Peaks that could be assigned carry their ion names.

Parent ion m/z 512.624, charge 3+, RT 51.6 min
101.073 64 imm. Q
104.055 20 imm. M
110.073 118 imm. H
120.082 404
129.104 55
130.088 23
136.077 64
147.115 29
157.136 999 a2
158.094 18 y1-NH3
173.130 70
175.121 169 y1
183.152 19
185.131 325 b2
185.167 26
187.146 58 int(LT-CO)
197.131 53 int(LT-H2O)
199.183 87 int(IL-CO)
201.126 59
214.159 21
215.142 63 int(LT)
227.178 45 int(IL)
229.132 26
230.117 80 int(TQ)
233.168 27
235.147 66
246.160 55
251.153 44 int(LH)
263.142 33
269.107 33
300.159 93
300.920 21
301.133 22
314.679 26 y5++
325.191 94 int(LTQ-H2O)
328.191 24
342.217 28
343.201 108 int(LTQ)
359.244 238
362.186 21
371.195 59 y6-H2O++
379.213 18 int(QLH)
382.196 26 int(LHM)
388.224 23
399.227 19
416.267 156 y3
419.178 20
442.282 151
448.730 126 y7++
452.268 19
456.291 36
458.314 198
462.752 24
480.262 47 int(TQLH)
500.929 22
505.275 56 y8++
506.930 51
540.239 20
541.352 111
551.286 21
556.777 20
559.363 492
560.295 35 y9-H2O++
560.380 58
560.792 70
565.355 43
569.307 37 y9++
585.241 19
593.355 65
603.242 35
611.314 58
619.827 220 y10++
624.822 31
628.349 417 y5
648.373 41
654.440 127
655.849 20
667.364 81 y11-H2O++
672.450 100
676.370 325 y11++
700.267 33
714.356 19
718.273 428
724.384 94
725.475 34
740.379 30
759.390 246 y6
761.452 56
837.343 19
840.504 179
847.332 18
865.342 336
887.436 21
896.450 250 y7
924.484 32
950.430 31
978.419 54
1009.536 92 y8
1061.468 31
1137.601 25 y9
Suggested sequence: AILTQLHMPDLQR (99%)
Modified residues: none
Molecular formula: C67H114N20O19S
Cleavages seen: 9 of 12
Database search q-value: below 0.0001
Observed mass: 1534.850 Da
Likely co-fragmented peptide: ERSDDDFLTVIAR/3 at m/z 512.93, with y2 246.160, y3 359.244, y4 458.314, y5 559.363, b5 603.242, y6 672.450, b6 718.273, b7 865.342

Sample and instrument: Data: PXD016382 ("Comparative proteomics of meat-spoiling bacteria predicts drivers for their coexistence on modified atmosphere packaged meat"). Conditions of this sample: material: bacterial cells; medium: meat simulation medium; time: exponential growth phase. Peptides were generated by digestion with trypsin. Which instrument and fragmentation? Q Exactive HF-X and HCD.